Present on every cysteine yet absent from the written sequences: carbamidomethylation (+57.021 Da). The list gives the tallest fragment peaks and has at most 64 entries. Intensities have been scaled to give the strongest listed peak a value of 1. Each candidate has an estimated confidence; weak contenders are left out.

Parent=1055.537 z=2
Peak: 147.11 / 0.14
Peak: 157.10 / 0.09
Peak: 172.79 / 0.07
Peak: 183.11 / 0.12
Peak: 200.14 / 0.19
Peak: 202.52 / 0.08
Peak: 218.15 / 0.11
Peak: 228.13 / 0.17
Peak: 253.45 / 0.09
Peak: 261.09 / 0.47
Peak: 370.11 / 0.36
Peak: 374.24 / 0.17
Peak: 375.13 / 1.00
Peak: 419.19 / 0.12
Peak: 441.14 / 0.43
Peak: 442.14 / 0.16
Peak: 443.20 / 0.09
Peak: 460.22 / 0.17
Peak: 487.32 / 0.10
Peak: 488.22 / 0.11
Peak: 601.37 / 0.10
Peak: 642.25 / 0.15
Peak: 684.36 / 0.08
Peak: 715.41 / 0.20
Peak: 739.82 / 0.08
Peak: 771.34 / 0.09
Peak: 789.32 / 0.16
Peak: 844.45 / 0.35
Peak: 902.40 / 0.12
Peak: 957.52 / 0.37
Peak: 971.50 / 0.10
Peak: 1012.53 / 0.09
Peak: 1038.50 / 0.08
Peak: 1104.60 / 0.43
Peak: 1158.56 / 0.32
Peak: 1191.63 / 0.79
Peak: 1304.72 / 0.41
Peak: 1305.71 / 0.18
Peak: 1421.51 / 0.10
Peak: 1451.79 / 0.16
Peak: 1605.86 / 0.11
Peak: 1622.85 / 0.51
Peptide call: MENIGNFLSFIENNLGVAK
Assignment confidence: confident
Elemental formula: C94H148N24O29S
Calculated mass: 2109.0565 Da
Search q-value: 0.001
Organism: Nematostella vectensis
Measured neutral mass: 2109.059 Da
Specificity: one end was not made by the enzyme
Peak assignments:
  147.11 y1
  218.15 y2
  374.24 y4
  487.32 y5
  601.37 y6
  715.41 y7
  844.45 y8
  1104.60 y10
  1191.63 y11
  1304.72 y12
  1451.79 y13
  1622.85 y15
  261.09 b2
  375.13 b3
  488.22 b4
  200.14 y2-H2O
  642.25 b6-NH3
  789.32 b7-NH3
  460.22 a4
  157.10 int(GV)
  228.13 int(NI)

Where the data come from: Sample organism: Nematostella vectensis. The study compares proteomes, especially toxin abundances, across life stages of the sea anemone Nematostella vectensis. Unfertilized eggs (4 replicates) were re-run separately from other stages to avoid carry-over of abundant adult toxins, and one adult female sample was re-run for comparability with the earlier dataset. Protein digestion was performed with trypsin. MS/MS on Q Exactive, fragmentation by HCD.